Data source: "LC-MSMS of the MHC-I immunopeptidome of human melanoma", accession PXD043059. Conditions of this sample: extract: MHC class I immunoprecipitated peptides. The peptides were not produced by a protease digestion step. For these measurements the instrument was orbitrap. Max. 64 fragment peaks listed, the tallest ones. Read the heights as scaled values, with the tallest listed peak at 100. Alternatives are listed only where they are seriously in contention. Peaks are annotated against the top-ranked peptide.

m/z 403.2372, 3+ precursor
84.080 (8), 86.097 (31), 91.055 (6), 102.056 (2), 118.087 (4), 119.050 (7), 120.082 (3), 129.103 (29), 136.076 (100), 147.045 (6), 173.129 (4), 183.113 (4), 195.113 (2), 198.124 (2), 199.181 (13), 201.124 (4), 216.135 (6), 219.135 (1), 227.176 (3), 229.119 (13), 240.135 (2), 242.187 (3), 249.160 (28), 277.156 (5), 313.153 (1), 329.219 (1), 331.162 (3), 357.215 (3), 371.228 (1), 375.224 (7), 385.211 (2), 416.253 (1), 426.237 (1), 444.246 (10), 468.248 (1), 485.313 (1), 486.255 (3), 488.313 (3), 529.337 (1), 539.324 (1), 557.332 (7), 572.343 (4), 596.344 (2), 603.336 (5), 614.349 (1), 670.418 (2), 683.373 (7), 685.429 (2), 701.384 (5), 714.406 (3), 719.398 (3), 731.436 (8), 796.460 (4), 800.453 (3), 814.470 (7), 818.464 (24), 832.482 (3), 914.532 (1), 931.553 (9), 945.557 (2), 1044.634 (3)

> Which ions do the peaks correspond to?
* 118.087 = y1 +V
* 375.224 = y3 +KE
* 488.313 = y4 +I
* 603.336 = y5 +D
* 731.436 = y6 +K
* 818.464 = y7 +S
* 931.553 = y8 +L
* 1044.634 = y9 +L
* 277.156 = b2 +YL
* 229.119 = y2-H2O
* 357.215 = y3-H2O
* 714.406 = y6-NH3
* 800.453 = y7-H2O
* 914.532 = y8-NH3
* 249.160 = a2
* 173.129 = int LS-CO
* 183.113 = int LS-H2O
* 198.124 = int SK-H2O
* 199.181 = int LL-CO
* 201.124 = int LS
* 216.135 = int SK
* 227.176 = int LL
* 242.187 = int IK
* 313.153 = int SKD-H2O
* 329.219 = int LSK
* 331.162 = int SKD
* 371.228 = int IKE
* 444.246 = int LSKD
* 485.313 = int KDIK
* 486.255 = int DIKE
* 84.080 = imm(K-NH3)
* 86.097 = imm(L/I)
* 102.056 = imm(E)
* 136.076 = imm(Y)

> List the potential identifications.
{"YLLSKDIKEV": 0.95}